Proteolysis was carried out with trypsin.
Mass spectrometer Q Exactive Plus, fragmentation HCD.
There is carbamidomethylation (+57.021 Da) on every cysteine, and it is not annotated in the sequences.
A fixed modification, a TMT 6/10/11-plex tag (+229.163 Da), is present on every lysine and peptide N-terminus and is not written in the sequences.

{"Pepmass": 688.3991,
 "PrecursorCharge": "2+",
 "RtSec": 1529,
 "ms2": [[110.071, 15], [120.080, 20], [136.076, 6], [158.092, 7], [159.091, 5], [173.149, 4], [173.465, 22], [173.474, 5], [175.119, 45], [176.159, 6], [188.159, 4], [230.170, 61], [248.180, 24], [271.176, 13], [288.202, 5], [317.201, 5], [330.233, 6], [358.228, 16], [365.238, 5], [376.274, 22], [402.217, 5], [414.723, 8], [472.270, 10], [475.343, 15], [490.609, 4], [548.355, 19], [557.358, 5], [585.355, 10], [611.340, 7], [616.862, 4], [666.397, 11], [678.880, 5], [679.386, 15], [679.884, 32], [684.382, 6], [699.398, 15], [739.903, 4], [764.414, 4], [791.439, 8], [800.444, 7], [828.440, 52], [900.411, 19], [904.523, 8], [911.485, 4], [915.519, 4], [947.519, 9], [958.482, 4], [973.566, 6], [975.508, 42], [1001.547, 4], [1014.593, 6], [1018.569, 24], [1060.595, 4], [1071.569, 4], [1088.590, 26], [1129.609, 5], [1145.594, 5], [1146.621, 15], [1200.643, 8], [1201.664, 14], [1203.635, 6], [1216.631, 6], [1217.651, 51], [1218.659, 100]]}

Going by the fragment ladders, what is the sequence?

The precursor has m/z 688.3991 and charge 2+, which gives a neutral mass of 1374.784 Da.

The y series is read from the C-terminus and starts from water plus a proton (19.018):
y1 175.119: +156.101 = R
y2 288.202: +113.083 = L/I
y4 548.355: +260.153 = tentatively F + L/I, order unknown
y6 791.439: +243.084 = tentatively D + Q, or E + N, or G + W, order unknown
y7 904.523: +113.084 = L/I
y8 1018.569: +114.046 = N
The last y ion falls 357.22 short of MH+, which corresponds to Q with the terminal +229.16

From the N-terminus, the b series, with one proton (1.007) as its origin:
b1 358.228: +357.221 = Q with the terminal +229.16
b2 472.270: +114.042 = N
b3 585.355: +113.085 = L/I
b4 699.398: +114.043 = N
b5 828.440: +129.042 = E
b6 975.508: +147.068 = F
b7 1088.590: +113.082 = L/I
b8 1201.664: +113.074 = L/I
MH+ - H2O - last b ion: 156.12 = R

The peptide assignment is QNLNEFILR, for which the calculated mass is 1374.782 Da. Telling L from I takes more than these masses.

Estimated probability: 99%
Peak annotations: whole tag = 230.170, b5 = 828.440, y1 = 175.119, b6 = 975.508, precursor-NH3 2+ = 679.884, b7 = 1088.590, y8 = 1018.569, Imm-F = 120.080, y4 = 548.355, b1 = 358.228, precursor-H2O 2+ = 679.386, b4 = 699.398, b8 = 1201.664, y2-NH3 = 271.176, b3 = 585.355, b2 = 472.270, a6 = 947.519, y7 = 904.523, y6 = 791.439, a5 = 800.444, y1-NH3 = 158.092, a1 = 330.233, a3 = 557.358, y2 = 288.202, b6-NH3 = 958.482, b7-NH3 = 1071.569, a7 = 1060.595, y8-NH3 = 1001.547